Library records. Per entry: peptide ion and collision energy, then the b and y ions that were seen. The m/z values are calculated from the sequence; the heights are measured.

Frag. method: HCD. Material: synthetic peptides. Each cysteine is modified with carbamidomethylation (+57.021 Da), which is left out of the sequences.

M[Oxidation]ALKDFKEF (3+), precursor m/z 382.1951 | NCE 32
166.086 = 100 [y1]
295.129 = 4 [y2]
407.211 = 9 [y6 2+]
423.224 = 40 [y3]
463.753 = 4 [y7 2+]
570.292 = 14 [y4]
685.319 = 15 [y5]
813.414 = 9 [y6]

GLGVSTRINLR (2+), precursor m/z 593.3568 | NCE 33
171.113 = 31 [b2]
175.119 = 100 [y1]
228.134 = 65 [b3]
288.203 = 7 [y2]
327.203 = 10 [b4]
386.743 = 6 [y6 2+]
402.246 = 13 [y3]
414.235 = 5 [b5]
430.259 = 11 [y7 2+]
479.793 = 8 [y8 2+]
508.304 = 21 [y9 2+]
515.330 = 28 [y4]
564.846 = 8 [y10 2+]
671.383 = 14 [b7]
784.468 = 8 [b8]
859.511 = 12 [y7]
898.510 = 25 [b9]
1011.595 = 34 [b10]
1015.601 = 6 [y9]

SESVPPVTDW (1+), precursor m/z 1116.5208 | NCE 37
205.097 = 20 [y1]
217.082 = 20 [b2]
304.114 = 9 [b3]
320.124 = 11 [y2]
421.172 = 11 [y3]
520.240 = 2 [y4]
597.288 = 3 [b6]
617.293 = 30 [y5]
714.346 = 100 [y6]

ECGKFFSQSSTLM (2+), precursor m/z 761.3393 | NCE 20
150.058 = 18 [y1]
263.142 = 100 [y2]
290.081 = 16 [b2]
364.190 = 21 [y3]
451.222 = 19 [y4]
475.197 = 14 [b4]
536.232 = 8 [b9 2+]
538.254 = 22 [y5]
622.265 = 24 [b5]
630.272 = 53 [b11 2+]
666.313 = 15 [y6]
686.814 = 59 [b12 2+]
696.818 = 8 [y12 2+]
753.345 = 59 [y7]
769.334 = 39 [b6]
856.366 = 15 [b7]
900.413 = 6 [y8]
984.424 = 26 [b8]
1047.482 = 11 [y9]
1071.456 = 21 [b9]
1158.488 = 18 [b10]
1232.598 = 23 [y11]
1259.536 = 47 [b11]

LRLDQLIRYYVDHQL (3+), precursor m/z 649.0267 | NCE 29
132.102 = 8 [y1]
260.160 = 27 [y2]
270.192 = 2 [b2]
397.219 = 7 [y3]
498.303 = 13 [b4]
504.819 = 2 [b8 2+]
586.351 = 2 [b9 2+]
626.362 = 4 [b5]
667.883 = 4 [b10 2+]
717.417 = 7 [b11 2+]
724.388 = 6 [y11 2+]
739.446 = 4 [b6]
774.930 = 92 [b12 2+]
838.444 = 3 [y13 2+]
843.460 = 100 [b13 2+]
907.489 = 1 [b14 2+]
916.494 = 2 [y14 2+]

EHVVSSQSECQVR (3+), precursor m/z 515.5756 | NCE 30
175.119 = 37 [y1]
267.109 = 18 [b2]
274.187 = 18 [y2]
281.642 = 12 [y4 2+]
366.177 = 37 [b3]
402.246 = 23 [y3]
427.704 = 9 [b8 2+]
465.246 = 35 [b4]
492.225 = 16 [b9 2+]
552.278 = 12 [b5]
562.277 = 100 [y4]
639.310 = 21 [b6]
691.319 = 44 [y5]
778.351 = 78 [y6]

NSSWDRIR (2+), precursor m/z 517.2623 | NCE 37
175.119 = 100 [y1]
202.082 = 47 [b2]
280.169 = 7 [y4 2+]
288.203 = 34 [y2]
289.114 = 11 [b3]
373.209 = 21 [y5 2+]
416.725 = 28 [y6 2+]
444.304 = 34 [y3]
460.241 = 46 [y7 2+]
559.331 = 4 [y4]
590.221 = 3 [b5]
745.410 = 4 [y5]
746.322 = 36 [b6]
832.442 = 15 [y6]
859.406 = 15 [b7]

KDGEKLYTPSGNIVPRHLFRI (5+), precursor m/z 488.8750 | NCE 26
132.102 = 2 [y1]
244.129 = 1 [b2]
274.681 = 1 [y4 2+]
288.203 = 1 [y2]
313.528 = 2 [y7 3+]
336.190 = 1 [b6 2+]
346.550 = 2 [y8 3+]
384.245 = 1 [y9 3+]
417.721 = 1 [b7 2+]
422.259 = 1 [y10 3+]
430.193 = 1 [b4]
435.271 = 1 [y3]
441.267 = 1 [y11 3+]
468.245 = 5 [b8 2+]
469.788 = 100 [y7 2+]
502.628 = 9 [y13 3+]
516.772 = 1 [b9 2+]
519.322 = 26 [y8 2+]
536.311 = 2 [y14 3+]
548.355 = 1 [y4]
558.288 = 2 [b5]
560.288 = 3 [b10 2+]
575.864 = 9 [y9 2+]
588.798 = 6 [b11 2+]
631.671 = 1 [b17 3+]
632.885 = 4 [y10 2+]
645.820 = 26 [b12 2+]
661.396 = 5 [y11 2+]
702.362 = 10 [b13 2+]
704.912 = 3 [y12 2+]
753.439 = 3 [y13 2+]
834.436 = 1 [b7]
935.483 = 1 [b8]
1290.632 = 1 [b12]

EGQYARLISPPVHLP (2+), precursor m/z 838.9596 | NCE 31
116.071 = 5 [y1]
366.214 = 10 [y3]
558.296 = 16 [b10 2+]
606.822 = 12 [b11 2+]
656.356 = 8 [b12 2+]
724.886 = 100 [b13 2+]
781.428 = 38 [b14 2+]
931.500 = 11 [b8]
1018.532 = 28 [b9]
1311.706 = 100 [b12]

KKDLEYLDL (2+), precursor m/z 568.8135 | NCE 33
132.102 = 57 [y1]
243.158 = 1 [b4 2+]
247.129 = 100 [y2]
257.197 = 13 [b2]
307.679 = 1 [b5 2+]
360.213 = 4 [y3]
372.224 = 7 [b3]
389.211 = 10 [b6 2+]
445.753 = 4 [b7 2+]
485.308 = 8 [b4]
503.266 = 17 [b8 2+]
523.276 = 1 [y4]
614.351 = 14 [b5]
777.414 = 22 [b6]
890.498 = 17 [b7]
1005.525 = 11 [b8]
1008.525 = 1 [y8]